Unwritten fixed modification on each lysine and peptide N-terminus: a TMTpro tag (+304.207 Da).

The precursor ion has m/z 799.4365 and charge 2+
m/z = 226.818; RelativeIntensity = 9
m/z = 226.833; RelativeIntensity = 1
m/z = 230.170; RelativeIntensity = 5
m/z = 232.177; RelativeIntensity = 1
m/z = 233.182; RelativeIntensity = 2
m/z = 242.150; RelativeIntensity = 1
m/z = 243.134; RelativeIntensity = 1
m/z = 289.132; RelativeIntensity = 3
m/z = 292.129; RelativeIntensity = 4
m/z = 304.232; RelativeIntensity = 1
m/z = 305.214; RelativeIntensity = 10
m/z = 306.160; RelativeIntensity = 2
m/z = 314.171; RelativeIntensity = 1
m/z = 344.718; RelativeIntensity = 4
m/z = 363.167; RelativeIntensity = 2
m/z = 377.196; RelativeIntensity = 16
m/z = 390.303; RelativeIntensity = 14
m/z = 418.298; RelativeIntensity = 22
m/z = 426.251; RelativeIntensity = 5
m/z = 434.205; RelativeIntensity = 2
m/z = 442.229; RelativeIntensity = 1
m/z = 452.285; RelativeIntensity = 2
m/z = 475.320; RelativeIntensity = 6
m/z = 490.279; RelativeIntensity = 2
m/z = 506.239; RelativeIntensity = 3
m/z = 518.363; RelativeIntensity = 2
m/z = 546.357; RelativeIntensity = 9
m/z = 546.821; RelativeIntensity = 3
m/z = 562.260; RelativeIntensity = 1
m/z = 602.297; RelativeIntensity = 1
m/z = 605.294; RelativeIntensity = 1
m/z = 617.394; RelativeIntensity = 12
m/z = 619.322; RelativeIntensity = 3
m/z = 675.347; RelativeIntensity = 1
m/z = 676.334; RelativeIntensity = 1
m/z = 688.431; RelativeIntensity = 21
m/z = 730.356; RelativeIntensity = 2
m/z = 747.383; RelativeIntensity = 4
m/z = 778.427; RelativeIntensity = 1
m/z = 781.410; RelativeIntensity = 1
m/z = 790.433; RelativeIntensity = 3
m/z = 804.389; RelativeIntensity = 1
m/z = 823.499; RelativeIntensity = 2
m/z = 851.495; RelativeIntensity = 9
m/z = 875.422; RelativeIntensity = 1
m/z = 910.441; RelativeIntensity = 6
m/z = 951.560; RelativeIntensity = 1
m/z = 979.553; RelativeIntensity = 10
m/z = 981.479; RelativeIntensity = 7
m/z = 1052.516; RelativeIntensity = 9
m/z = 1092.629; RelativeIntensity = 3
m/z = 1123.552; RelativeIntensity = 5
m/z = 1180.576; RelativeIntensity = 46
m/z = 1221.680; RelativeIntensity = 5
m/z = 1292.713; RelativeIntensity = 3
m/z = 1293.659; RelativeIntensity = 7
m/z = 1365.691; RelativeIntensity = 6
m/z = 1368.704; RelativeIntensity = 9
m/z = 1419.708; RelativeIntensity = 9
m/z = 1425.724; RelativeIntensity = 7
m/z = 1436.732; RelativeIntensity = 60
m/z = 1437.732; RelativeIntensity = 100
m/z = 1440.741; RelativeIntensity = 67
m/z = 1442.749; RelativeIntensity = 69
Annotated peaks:
289.132	y2-NH3+
305.214	whole tag
306.160	y2+
314.171	internal LEA
363.167	internal AYQ
377.196	y3+
390.303	a1+
418.298	b1+
434.205	internal AAYQ
442.229	internal QLEA
475.320	b2+
506.239	y4+
518.363	a3+
546.357	b3+
602.297	y5-NH3+
617.394	b4+
619.322	y5+
688.431	b5+
730.356	y6-NH3+
747.383	y6+
790.433	prec-H2O++
823.499	a6+
851.495	b6+
910.441	y7+
951.560	a7+
979.553	b7+
981.479	y8+
1052.516	y9+
1092.629	b8+
1123.552	y10+
1180.576	y11+
1221.680	b9+
1292.713	b10+
Interpretation: IGAAAYQLEAMR
Conf.: very strong
Other possibilities: none
Modified residues: only the fixed ones
Elemental formula: C64[13C]7H117N17[15N]2O20S
Monoisotopic mass: 1596.8619 Da
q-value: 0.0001
Source protein: Acyl-coenzyme A dehydrogenase (Bd2174, Q6ML47)
Protein's organism: Bdellovibrio bacteriovorus
Measured neutral mass: 1596.858 Da
Order not shown by the fragments: M11-R12

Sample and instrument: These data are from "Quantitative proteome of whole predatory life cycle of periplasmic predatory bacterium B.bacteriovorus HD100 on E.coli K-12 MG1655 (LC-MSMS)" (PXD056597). Origin (species): Bdellovibrio bacteriovorus HD100. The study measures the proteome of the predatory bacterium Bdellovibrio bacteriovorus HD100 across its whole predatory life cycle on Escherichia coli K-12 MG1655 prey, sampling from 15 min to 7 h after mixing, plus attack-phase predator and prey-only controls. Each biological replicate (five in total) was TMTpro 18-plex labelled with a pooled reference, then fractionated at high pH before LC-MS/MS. Sample conditions: strain: HD100 and K-12 MG1655; material: cell pellet; genotype: wild type; medium: Ca/HEPES buffer. Enzyme used for proteolysis: trypsin. MS instrument: Orbitrap Fusion Lumos.